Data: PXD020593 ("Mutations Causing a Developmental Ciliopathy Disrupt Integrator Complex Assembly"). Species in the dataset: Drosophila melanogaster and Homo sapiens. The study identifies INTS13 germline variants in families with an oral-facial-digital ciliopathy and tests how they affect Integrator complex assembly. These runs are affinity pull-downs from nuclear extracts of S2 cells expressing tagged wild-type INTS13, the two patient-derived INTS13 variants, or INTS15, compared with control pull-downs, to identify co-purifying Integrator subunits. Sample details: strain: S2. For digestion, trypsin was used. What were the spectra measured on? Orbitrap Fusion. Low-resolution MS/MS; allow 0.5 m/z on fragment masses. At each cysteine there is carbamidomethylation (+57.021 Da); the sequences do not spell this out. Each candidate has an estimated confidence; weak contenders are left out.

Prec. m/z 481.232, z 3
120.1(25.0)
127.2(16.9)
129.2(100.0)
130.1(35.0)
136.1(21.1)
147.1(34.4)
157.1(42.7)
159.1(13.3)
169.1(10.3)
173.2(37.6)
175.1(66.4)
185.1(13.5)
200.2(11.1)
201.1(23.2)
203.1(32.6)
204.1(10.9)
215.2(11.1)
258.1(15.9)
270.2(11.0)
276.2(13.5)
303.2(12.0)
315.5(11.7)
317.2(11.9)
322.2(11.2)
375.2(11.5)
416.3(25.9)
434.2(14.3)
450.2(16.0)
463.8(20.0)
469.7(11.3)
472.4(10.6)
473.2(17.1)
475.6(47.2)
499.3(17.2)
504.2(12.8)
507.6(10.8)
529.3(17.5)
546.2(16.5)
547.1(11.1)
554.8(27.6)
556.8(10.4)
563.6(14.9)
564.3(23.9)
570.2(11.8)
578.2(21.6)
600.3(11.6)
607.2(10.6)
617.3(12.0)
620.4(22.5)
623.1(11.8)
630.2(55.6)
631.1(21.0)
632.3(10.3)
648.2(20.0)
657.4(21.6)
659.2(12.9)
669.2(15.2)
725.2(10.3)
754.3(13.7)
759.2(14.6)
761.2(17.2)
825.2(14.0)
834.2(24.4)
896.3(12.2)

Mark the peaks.
y1 +K (147.1); y2 +E (276.2); y3 +V (375.2); y4 +E (504.2); y5 +I (617.3); y6 +H (754.3); y8(2+) +NE (499.3); y10(2+) +IE (620.4); b2 +SD (203.1); b7 (825.2); b8(2+) +I (469.7); b11(2+) +EVE (648.2); y1-18 (129.2); y2-18 (258.1); y5-17 (600.3); b2-18 (185.1); a2 (175.1); precursor-18(3+) (475.6)

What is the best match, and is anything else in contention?
SDIENEHIEVEK (very high)

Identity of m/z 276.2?
mz=276.2; ion=y2; description=the last 2 residues (EK), charge 1+

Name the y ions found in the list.
y1, y2, y3, y4, y5, y6, y8 and y10.

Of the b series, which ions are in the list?
b2, b7, b8 and b11.